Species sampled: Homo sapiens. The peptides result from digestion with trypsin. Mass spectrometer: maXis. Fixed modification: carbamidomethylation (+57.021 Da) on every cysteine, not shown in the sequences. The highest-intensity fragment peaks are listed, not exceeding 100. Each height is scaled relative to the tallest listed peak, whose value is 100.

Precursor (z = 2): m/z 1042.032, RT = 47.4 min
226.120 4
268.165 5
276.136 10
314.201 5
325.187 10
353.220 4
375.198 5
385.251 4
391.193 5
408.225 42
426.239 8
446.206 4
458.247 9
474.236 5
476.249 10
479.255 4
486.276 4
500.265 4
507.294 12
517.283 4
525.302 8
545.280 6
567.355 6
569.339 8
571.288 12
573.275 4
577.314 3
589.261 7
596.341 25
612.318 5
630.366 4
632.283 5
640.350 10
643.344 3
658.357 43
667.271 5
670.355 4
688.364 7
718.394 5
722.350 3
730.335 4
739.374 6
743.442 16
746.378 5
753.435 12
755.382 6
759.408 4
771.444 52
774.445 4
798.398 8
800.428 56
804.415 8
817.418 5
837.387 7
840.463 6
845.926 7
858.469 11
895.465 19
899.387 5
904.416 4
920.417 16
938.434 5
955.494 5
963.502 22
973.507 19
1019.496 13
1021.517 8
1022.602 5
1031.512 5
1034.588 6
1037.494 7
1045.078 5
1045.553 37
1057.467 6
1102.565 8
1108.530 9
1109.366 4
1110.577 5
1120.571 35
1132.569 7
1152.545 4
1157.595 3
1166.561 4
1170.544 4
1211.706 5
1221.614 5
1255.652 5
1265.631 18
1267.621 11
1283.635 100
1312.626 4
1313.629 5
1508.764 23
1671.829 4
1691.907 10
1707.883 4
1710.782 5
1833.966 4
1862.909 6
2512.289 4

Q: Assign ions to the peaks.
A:
276.136	y_2 +AW
375.198	y_3 +V
476.249	y_4 +T
800.428	y_8
963.502	y_9 +Y
1110.577	y_10 +F
1312.626	y_12 +SD
385.251	b_4
545.280	b_5 +C
658.357	b_6 +L
771.444	b_7 +I
858.469	b_8 +S
973.507	b_9 +D
1120.571	b_10 +F
1283.635	b_11 +Y
1508.764	b_14 +PGA
458.247	y_4-H2O
268.165	b_3-H2O
640.350	b_6-H2O
753.435	b_7-H2O
840.463	b_8-H2O
955.494	b_9-H2O
1102.565	b_10-H2O
1265.631	b_11-H2O
517.283	a_5
630.366	a_6
226.120	internal PGA
325.187	internal PGAV
426.239	internal PGAVT
474.236	internal TLVC
486.276	internal LVCL
525.302	internal PGAVTV
1313.629	y_12 13C

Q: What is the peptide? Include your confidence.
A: ATLVCLISDFYPGAVTVAW [very high]

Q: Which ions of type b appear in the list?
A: b4, b5, b6, b7, b8, b9, b10, b11 and b14.

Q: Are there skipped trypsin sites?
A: Missed cleavages: none.

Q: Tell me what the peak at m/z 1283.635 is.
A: For m/z 1283.635, the assignment is b_11: the first 11 residues (ATLVCLISDFY), charge 1+.